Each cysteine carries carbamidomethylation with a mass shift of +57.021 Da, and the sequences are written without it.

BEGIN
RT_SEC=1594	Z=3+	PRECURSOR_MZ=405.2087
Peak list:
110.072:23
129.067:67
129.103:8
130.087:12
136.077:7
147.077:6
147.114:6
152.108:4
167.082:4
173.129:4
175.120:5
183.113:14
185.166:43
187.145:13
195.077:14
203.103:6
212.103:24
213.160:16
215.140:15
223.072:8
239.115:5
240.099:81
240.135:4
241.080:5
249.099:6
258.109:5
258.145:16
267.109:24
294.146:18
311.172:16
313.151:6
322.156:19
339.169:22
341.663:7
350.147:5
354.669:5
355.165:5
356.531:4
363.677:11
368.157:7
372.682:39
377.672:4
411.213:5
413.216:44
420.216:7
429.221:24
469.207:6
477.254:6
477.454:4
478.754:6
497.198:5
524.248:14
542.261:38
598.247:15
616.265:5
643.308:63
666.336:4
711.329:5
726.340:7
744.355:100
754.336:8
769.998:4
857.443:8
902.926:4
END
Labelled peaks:
mz,ion
110.07,imm. H
129.10,y1-H2O
130.09,y1-NH3
147.11,y1
185.17,VL-CO internal
187.15,LT-CO internal
203.10,TT internal
213.16,VL internal
215.14,LT internal
239.12,EH-CO internal
240.10,b2-H2O
241.08,b2-NH3
249.10,EH-H2O internal
258.11,b2
258.15,y2-H2O
267.11,EH internal
313.15,y5-H2O++
322.16,y5++
339.17,b3-H2O
350.15,TEH-H2O internal
363.68,y6-H2O++
368.16,TEH internal
372.68,y6++
413.22,y3
420.22,y7-H2O++
429.22,y7++
469.21,TTEH internal
478.75,y8++
497.20,TEHE internal
524.25,y4-H2O
542.26,y4
643.31,y5
726.34,y6-H2O
744.36,y6
857.44,y7
Candidates, best first:
1. EQVLTTEHEK - 99%
Mass error: +4.6 ppm
Bonds covered: 7 of 9
Source protein: Probable splicing factor YJU2B (YJU2B, P13994)
Position in protein: 128-137
Taxon: Homo sapiens
Order not fixed by the main ion series: E1-Q2, H8-E9

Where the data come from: The sample was obtained from Homo sapiens. Fragmented by HCD.